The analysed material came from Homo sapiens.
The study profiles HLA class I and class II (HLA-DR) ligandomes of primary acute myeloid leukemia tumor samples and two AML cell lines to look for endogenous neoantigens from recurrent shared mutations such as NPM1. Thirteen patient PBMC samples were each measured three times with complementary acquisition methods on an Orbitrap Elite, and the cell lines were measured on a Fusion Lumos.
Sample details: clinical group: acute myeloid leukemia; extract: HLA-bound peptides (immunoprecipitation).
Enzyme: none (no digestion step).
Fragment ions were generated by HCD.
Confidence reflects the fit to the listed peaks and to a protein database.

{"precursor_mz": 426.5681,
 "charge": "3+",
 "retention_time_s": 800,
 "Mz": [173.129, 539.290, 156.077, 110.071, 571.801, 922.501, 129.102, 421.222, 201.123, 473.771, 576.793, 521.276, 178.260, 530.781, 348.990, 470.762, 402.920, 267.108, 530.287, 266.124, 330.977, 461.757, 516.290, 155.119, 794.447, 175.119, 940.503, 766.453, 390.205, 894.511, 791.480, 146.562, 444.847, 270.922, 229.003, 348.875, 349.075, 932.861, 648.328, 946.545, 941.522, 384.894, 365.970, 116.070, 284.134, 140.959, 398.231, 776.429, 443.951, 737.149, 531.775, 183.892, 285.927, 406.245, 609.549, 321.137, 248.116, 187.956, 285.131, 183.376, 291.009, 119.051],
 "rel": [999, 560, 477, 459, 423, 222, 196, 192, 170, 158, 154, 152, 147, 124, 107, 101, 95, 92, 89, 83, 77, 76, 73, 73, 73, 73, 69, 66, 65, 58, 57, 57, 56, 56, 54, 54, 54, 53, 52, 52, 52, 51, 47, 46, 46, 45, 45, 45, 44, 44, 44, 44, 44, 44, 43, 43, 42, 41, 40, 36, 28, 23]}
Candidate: TVMGLKRAHQH
Conf.: 0.99
Mods: none | Elemental formula: C54H92N20O14S | Matched intensity: 45% | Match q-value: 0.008 | Protein match: Peroxisomal membrane protein PMP34 (SLC25A17, O43808) | Position in protein: 297-307 | Measured neutral mass: 1276.682 Da | Order not shown by the fragments: T1-V2, G4-L5, R7-H9
Annotated peaks: [(156.077, "y1"), (284.134, "y2"), (648.328, "y5"), (776.429, "y6"), (473.771, "y8^2"), (539.290, "y9^2"), (201.123, "b2"), (266.124, "y2-H2O"), (267.108, "y2-NH3"), (530.781, "y9-NH3^2"), (173.129, "a2"), (110.071, "immonium H")]